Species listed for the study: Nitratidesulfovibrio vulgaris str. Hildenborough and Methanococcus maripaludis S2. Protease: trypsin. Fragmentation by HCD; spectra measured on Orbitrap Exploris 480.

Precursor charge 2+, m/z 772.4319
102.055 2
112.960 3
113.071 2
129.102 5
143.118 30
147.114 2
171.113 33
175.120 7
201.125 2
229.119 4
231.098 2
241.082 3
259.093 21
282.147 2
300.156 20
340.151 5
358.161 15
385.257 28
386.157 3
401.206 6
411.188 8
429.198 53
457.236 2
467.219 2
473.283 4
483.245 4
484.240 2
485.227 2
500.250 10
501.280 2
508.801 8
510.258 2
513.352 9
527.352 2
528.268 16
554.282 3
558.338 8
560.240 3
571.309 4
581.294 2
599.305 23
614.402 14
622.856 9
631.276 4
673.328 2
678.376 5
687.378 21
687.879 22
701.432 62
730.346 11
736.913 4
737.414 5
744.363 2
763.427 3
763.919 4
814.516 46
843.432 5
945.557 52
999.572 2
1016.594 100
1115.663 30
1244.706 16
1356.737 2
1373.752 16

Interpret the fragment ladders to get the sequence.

From precursor m/z 772.4319 and charge 2+, the neutral mass comes to 1542.849 Da.

In the y series, reading runs from the C-terminus and begins at water plus a proton (19.018):
y1 175.120: +156.102 = R
y3 385.257: +210.137 = tentatively L/I + P, order unknown
y4 513.352: +128.095 = K
y5 614.402: +101.050 = T
y6 701.432: +87.030 = S
y7 814.516: +113.084 = L/I
y8 945.557: +131.041 = M
y9 1016.594: +71.037 = A
y10 1115.663: +99.069 = V
y11 1244.706: +129.043 = E
y12 1373.752: +129.046 = E
From: last y ion; to: whole peptide (MH+); difference: 170.10 = tentatively A + V, or G + L/I, order unknown

b ladder, read from the N-terminal end, beginning with a proton (1.007):
b2 171.113: +170.106 = tentatively A + V, or G + L/I, order unknown
b3 300.156: +129.043 = E
b4 429.198: +129.042 = E
b5 528.268: +99.070 = V
b6 599.305: +71.037 = A
b7 730.346: +131.041 = M
b8 843.432: +113.086 = L/I

What the steps support is <170.106>EEVAMLSTK<210.137>R; they leave the rest open. Any L could be I.

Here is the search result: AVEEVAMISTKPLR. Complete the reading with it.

170.106 = AV (calculated 170.106)
210.137 = PL (calculated 210.137)
Total: 1542.844 Da calculated, 1542.849 Da from the precursor.

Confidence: 99%
Matched peaks:
175.120,y1
385.257,y3
513.352,y4
614.402,y5
701.432,y6
814.516,y7
945.557,y8
473.283,y8(2+)
1016.594,y9
508.801,y9(2+)
1115.663,y10
558.338,y10(2+)
1244.706,y11
622.856,y11(2+)
1373.752,y12
687.378,y12(2+)
736.913,y13(2+)
171.113,b2
300.156,b3
429.198,b4
528.268,b5
599.305,b6
730.346,b7
843.432,b8
999.572,y9-NH3
678.376,y12-H2O(2+)
282.147,b3-H2O
411.188,b4-H2O
510.258,b5-H2O
581.294,b6-H2O
143.118,a2
401.206,a4
571.309,a6
763.427,p-H2O(2+)
763.919,p-NH3(2+)
201.125,int IS
229.119,int VE
231.098,int EE-CO
241.082,int EE-H2O
259.093,int EE
340.151,int VEE-H2O
358.161,int VEE
102.055,E immonium
687.879,y12(2+) M+1
737.414,y13(2+) M+1